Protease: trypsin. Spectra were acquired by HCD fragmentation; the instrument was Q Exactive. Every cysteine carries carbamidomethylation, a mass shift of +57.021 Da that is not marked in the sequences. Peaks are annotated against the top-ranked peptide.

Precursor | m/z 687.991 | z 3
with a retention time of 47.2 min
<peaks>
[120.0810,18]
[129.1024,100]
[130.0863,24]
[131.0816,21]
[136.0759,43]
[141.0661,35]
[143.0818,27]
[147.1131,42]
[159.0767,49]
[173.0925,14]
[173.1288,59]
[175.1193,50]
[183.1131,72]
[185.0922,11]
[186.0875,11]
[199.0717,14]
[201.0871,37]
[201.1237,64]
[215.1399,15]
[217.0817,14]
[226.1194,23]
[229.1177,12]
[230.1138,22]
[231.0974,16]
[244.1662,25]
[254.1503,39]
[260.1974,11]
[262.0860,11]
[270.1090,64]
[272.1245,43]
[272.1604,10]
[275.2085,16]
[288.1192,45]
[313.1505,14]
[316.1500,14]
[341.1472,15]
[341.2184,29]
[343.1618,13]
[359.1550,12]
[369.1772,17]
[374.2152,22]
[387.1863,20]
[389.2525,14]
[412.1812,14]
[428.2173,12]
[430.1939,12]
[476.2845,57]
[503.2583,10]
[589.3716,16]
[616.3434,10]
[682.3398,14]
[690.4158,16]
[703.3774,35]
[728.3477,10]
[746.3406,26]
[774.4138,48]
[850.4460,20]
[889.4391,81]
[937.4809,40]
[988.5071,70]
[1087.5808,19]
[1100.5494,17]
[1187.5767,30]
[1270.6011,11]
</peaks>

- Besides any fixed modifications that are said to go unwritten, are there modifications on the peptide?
  Yes: oxidation on M9.

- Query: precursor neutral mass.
  The expression (m/z − 1.00728) × 3 evaluates to 2060.951 Da.

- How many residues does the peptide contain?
  It has 19 residues.

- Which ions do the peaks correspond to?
  - y1-H2O, 129.1024
- y1-NH3, 130.0863
- imm. Y, 136.0759
- y1, 147.1131
- a2, 173.1288
- b2-H2O, 183.1131
- b2, 201.1237
- int SAA, 230.1138
- a3, 244.1662
- b3-H2O, 254.1503
- int AAE, 272.1245
- b3, 272.1604
- y2, 275.2085
- int AAEA, 343.1618
- int SAAE, 359.1550
- y3, 389.2525
- y4, 476.2845
- y5, 589.3716
- y6, 690.4158
- y7, 850.4460
- y8, 937.4809
- y9, 1100.5494
- y10, 1187.5767

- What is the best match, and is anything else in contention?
  #1 ISAAEAANM(ox)SYSCTISNKK 0.99

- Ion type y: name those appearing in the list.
  y1, y2, y3, y4, y5, y6, y7, y8, y9 and y10.